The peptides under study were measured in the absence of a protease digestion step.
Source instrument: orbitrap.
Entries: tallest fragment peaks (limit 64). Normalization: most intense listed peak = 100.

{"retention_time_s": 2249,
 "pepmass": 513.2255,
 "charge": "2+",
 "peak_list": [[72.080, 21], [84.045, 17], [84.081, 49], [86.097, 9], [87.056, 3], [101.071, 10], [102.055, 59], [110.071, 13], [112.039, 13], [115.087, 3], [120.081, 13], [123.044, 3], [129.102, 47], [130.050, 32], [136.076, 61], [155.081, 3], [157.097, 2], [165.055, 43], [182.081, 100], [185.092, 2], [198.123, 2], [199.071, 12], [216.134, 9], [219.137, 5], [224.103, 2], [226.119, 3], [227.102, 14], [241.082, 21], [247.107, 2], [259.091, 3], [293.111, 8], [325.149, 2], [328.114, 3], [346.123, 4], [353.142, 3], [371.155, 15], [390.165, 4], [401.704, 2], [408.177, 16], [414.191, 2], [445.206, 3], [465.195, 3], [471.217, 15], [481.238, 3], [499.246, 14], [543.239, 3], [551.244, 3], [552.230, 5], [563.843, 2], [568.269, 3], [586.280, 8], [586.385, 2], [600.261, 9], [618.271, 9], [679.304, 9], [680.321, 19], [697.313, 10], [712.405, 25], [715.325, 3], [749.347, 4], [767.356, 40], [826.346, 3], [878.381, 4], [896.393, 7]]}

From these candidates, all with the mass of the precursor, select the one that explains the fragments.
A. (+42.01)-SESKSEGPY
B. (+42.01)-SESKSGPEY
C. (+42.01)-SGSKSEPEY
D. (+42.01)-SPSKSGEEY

B; (+42.01)-SESKSGPEY.

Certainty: firm, 99%
Labelled peaks: y1 182.081 | y3 408.177 | y4 465.195 | y5 552.230 | y6 680.321 | y7 767.356 | y8 896.393 | b1 130.050 | b2 259.091 | b3 346.123 | b6 618.271 | b7 715.325 | y2-H2O 293.111 | y3-H2O 390.165 | y7-H2O 749.347 | y8-H2O 878.381 | b2-H2O 241.082 | b3-H2O 328.114 | b5-H2O 543.239 | b6-H2O 600.261 | b7-H2O 697.313 | b8-H2O 826.346 | a1 102.055 | int(GP) 155.081 | int(SK-H2O) 198.123 | int(SK) 216.134 | int(PE) 227.102 | int(SGPE) 371.155 | E-H2O immonium 84.045 | K-NH3 immonium 84.081 | Y immonium 136.076